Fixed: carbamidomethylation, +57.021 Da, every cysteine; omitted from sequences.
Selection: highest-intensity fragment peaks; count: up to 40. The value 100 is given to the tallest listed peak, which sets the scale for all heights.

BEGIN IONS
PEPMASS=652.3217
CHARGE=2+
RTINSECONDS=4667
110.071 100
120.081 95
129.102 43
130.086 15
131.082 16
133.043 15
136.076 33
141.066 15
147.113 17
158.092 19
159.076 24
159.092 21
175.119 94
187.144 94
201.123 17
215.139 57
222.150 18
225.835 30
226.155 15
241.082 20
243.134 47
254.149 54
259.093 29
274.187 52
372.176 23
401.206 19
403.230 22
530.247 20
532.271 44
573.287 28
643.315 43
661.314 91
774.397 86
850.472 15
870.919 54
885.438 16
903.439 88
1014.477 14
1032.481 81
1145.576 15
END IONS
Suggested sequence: GTLEEIEEEVR
Posterior probability: 99%
Lower-ranked matches: nothing close
Theoretical neutral mass: 1302.6303 Da
Bonds covered: 9 of 10
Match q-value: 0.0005
Taxon: Homo sapiens
Neutral mass: 1302.629 Da
Specificity: one end was not made by the enzyme
Residues the ladder does not order: G1-T2
Fragment annotation: 131.08 a2 | 141.07 b2-H2O | 158.09 y1-NH3 | 159.08 b2 | 175.12 y1 | 187.14 int TL-CO | 215.14 int TL | 241.08 int EE-H2O | 243.13 int LE | 254.15 b3-H2O | 259.09 int EE | 274.19 y2 | 372.18 int LEE | 401.21 b4 | 403.23 y3 | 530.25 b5 | 532.27 y4 | 573.29 y9²⁺ | 643.32 precursor-H2O²⁺ | 661.31 y5 | 774.40 y6 | 885.44 y7-H2O | 903.44 y7 | 1014.48 y8-H2O | 1032.48 y8 | 1145.58 y9

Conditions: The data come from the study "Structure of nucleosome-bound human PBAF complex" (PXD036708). organism=Homo sapiens. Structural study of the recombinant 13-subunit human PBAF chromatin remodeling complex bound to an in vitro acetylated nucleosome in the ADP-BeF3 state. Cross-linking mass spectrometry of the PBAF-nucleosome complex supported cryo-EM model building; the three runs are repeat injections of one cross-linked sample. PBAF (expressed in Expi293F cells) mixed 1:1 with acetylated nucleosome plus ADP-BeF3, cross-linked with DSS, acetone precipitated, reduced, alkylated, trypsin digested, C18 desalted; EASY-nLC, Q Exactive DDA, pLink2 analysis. Recorded for this sample: strain: Expi293F; material: purified recombinant PBAF complex bound to acetylated nucleosome; treatment: DSS cross-linking with ADP-BeF3. The peptides result from digestion with trypsin. Recorded with HCD fragmentation (instrument: Q Exactive).